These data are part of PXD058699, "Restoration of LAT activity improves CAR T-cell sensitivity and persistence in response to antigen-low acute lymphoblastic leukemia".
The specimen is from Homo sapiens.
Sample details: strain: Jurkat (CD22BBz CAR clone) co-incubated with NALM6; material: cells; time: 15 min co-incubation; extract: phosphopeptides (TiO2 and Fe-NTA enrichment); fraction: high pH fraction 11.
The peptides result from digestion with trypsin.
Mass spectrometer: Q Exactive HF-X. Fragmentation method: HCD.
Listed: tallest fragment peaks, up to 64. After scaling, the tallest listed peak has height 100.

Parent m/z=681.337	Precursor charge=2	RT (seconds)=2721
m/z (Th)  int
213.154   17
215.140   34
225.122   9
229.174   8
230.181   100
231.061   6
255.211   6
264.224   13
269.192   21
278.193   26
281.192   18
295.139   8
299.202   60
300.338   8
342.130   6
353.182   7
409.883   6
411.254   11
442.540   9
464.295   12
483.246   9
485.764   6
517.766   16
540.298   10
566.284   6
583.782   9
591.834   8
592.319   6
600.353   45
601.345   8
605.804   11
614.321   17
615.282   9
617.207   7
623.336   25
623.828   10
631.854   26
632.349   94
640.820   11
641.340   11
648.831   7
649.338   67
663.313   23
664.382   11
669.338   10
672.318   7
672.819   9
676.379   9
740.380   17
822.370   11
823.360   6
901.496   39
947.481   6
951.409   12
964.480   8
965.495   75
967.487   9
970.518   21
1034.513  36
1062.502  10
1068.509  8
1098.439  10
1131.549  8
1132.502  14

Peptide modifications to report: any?
The answer is yes: a SILAC label on K1, phosphorylation on S3, oxidation on M9 and a SILAC label on K11.

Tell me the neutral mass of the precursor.
A neutral mass of 1360.659 Da follows from (m/z − 1.00728) × 2.

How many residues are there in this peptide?
The peptide is 11 residues long.

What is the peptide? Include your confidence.
K(+4.03)PS(+79.97)PQAEEM(+15.99)LK(+4.03)
Confidence in the match: 99%

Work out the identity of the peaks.
230.18 b2
632.35 precursor-H3PO4++
965.50 y8
649.34 precursor-CH4SO++
299.20 b3-H3PO4
901.50 y8-CH4SO
1034.51 y9-H3PO4
213.15 b2-NH3
740.38 y6
517.77 y9-H3PO4++
1132.50 y9
264.22 y2
951.41 b8
411.25 y3
822.37 b7
540.30 y4
669.34 y5
1098.44 b9
672.82 precursor-NH3++
676.38 y6-CH4SO
615.28 y10++
483.25 y8++
1131.55 y10-H3PO4
672.32 precursor-H2O++
947.48 y8-H2O
566.28 y10-H3PO4++

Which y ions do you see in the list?
y2, y3, y4, y5, y6, y8, y9 and y10.

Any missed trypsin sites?
The peptide contains none.

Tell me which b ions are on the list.
b2, b7, b8 and b9.

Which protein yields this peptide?
MAD2L1-binding protein (MAD2L1BP, Q15013), residues 100 to 110.